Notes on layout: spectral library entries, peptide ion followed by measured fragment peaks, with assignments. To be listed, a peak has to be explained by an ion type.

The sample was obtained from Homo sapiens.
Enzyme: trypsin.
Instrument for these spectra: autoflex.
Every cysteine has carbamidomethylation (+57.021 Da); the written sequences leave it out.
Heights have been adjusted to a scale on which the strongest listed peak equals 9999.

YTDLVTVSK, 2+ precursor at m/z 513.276
BEGIN PEAKS
201.122; 819 "int VT"
234.143; 721 "y2"
330.163; 890 "int TDL"
333.208; 975 "y3"
362.131; 1155 "b3-H2O"
380.142; 1813 "b3"
434.260; 2236 "y4"
504.271; 470 "precursor-H2O^2"
533.324; 2607 "y5"
646.413; 2066 "y6"
743.431; 620 "y7-H2O"
761.435; 9999 "y7"
862.486; 6952 "y8"
END PEAKS
Conf.: 99%